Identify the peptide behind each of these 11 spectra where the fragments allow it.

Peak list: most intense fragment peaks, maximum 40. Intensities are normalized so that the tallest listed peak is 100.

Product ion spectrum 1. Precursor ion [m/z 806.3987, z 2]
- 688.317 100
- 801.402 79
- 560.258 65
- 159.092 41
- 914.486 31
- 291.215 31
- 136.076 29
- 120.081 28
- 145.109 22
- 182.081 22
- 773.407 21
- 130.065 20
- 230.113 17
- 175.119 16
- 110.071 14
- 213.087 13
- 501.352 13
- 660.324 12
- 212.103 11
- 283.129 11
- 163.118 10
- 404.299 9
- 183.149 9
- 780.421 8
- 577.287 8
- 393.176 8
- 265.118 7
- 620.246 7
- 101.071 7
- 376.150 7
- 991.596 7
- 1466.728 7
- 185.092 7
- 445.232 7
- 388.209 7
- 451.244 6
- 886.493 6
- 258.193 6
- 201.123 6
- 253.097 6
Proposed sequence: unidentified

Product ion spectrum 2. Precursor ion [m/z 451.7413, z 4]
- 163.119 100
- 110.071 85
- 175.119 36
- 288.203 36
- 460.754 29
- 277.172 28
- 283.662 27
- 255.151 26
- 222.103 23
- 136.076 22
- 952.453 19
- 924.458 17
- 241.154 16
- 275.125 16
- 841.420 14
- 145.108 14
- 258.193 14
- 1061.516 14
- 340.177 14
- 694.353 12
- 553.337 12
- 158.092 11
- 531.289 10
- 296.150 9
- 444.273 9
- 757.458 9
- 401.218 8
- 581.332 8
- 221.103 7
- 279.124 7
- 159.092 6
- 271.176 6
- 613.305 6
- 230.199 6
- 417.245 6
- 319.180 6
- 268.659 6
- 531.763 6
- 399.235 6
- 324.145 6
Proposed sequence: no confident match

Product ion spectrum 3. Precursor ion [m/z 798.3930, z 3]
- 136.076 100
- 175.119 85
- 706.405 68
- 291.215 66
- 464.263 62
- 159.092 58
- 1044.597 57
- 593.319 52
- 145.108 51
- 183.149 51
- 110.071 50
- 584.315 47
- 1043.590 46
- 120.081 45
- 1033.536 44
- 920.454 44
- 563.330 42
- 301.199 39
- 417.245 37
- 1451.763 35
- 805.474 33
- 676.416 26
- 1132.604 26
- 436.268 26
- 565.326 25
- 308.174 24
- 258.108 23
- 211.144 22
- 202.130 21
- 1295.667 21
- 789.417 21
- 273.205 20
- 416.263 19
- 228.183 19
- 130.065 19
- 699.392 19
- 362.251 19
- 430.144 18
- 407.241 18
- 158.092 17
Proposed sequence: not identified

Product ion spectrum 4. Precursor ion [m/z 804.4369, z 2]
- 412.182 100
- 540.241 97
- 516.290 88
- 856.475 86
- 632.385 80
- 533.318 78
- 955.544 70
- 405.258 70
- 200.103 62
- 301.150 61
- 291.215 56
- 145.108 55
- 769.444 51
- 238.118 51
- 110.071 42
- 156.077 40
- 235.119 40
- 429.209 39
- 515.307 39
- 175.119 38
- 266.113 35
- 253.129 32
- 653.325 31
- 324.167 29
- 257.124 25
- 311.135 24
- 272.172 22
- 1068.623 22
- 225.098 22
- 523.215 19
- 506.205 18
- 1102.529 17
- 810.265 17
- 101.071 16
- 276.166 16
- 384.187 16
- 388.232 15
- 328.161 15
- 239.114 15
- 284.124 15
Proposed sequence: not identified

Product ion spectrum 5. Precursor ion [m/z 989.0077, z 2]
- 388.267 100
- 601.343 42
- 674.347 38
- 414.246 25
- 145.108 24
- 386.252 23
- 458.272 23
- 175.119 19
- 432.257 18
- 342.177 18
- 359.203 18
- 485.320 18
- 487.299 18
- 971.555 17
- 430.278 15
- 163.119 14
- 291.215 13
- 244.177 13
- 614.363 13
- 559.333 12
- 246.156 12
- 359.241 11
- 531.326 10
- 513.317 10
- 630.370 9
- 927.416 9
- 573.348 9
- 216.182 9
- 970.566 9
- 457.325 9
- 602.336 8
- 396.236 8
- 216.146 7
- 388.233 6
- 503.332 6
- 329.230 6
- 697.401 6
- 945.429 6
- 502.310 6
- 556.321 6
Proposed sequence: unknown

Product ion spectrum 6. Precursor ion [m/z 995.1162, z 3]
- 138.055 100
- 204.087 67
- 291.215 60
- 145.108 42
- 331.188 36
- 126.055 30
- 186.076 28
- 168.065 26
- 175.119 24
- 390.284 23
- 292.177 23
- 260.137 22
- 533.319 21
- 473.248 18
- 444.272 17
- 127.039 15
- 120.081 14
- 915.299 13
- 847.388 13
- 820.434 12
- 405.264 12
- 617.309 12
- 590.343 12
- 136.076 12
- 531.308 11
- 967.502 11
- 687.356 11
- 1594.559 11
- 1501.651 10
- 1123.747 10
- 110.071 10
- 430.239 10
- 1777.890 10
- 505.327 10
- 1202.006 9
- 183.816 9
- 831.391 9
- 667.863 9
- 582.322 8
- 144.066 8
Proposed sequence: unknown

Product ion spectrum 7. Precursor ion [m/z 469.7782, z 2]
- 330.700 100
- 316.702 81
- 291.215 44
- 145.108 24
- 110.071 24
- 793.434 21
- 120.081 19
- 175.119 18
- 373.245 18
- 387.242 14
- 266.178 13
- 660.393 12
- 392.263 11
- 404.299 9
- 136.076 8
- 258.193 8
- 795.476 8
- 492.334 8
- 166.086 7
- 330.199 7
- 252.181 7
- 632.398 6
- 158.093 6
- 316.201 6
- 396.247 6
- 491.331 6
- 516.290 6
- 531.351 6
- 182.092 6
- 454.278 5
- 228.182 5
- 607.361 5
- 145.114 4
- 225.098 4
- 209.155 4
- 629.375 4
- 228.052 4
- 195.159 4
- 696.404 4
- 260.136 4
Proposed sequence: not identified

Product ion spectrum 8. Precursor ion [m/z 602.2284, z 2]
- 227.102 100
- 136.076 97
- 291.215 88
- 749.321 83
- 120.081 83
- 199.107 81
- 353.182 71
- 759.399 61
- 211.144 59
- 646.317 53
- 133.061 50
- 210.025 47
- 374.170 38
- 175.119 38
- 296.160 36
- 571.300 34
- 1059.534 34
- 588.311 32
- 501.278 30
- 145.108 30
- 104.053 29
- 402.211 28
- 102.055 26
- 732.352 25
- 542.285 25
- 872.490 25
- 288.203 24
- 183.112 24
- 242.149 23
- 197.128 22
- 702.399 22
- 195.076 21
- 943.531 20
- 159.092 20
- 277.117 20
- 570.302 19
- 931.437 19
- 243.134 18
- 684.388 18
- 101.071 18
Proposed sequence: no peptide assigned

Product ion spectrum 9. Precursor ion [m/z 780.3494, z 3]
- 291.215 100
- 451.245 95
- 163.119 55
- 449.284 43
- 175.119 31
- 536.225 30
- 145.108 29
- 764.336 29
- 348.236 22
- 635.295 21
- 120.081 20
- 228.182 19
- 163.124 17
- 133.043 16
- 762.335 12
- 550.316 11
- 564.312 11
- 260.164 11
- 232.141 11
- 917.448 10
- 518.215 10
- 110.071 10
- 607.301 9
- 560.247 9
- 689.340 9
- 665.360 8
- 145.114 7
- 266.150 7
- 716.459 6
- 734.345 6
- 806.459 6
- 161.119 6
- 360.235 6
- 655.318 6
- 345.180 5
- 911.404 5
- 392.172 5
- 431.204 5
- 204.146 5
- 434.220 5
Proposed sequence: unassigned

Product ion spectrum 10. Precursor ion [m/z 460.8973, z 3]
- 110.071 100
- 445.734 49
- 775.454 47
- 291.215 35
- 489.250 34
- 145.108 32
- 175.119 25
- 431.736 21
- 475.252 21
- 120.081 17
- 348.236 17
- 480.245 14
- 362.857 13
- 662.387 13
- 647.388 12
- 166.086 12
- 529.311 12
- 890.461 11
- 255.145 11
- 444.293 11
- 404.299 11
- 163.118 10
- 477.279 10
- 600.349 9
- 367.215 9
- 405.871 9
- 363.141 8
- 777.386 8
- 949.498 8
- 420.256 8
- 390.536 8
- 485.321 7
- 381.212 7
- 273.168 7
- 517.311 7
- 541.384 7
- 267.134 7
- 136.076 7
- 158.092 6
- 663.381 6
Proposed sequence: no reliable match

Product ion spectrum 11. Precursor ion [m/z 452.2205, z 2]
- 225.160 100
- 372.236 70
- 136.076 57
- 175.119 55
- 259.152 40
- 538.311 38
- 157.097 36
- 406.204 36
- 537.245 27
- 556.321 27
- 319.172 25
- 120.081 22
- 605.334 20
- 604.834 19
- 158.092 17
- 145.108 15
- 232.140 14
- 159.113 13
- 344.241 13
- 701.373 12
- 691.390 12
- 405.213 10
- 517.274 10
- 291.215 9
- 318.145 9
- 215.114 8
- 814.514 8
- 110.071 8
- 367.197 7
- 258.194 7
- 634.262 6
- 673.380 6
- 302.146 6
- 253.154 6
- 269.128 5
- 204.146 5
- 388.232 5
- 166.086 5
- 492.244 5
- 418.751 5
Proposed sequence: unidentified

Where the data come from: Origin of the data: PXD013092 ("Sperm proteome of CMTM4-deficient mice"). The biological material was derived from Mus musculus. The sample: material: sperm; itraq mix: Cmtm4 knockout and wild type. Digestion protease: trypsin. Tandem mass spectra were obtained on Q Exactive.